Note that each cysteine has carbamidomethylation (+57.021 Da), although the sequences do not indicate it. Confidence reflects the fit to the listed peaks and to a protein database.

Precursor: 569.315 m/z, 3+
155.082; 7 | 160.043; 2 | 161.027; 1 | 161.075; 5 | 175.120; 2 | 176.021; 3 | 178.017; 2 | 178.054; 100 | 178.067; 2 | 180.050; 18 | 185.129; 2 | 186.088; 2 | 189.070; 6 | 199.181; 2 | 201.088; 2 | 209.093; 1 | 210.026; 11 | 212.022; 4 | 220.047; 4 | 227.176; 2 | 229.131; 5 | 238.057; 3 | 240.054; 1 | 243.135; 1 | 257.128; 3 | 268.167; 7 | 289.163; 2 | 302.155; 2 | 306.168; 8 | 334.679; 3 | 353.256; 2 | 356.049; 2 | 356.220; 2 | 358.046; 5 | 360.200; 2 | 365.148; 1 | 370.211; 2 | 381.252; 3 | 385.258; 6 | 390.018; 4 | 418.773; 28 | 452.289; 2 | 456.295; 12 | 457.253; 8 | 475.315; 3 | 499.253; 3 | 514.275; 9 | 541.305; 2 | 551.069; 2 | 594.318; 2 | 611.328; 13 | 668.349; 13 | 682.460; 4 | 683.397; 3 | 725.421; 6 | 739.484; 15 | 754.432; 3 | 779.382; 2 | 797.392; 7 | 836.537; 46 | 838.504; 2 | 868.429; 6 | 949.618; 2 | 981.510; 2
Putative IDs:
1) AGGALELLLAEGPGPAGGR (0.99)
Molecular formula: C74H124N22O24
Species: Homo sapiens
Peak annotations: 175.120 y1; 186.088 b3; 229.131 y5 2+; 257.128 b4; 289.163 y3; 306.168 y7 2+; 334.679 y8 2+; 356.220 internal LEL; 360.200 y4; 370.211 b5; 457.253 y5; 499.253 b6; 514.275 y6; 611.328 y7; 668.349 y8; 725.421 b8; 779.382 y9-H2O; 797.392 y9; 838.504 b9; 868.429 y10; 981.510 y11

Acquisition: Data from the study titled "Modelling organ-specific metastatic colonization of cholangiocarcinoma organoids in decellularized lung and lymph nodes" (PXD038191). The sample analysed here came from Homo sapiens. Decellularized human lung and lymph node extracellular matrix scaffolds were profiled by proteomics to define tissue-specific ECM composition. The scaffolds serve as a model of metastatic colonization by cholangiocarcinoma organoids. This deposit covers the decellularized tissue samples, label-free. Experimental condition: material: decellularized lung tissue. The digest was prepared with trypsin. The spectra come from Orbitrap Fusion Lumos, and fragmentation was by HCD.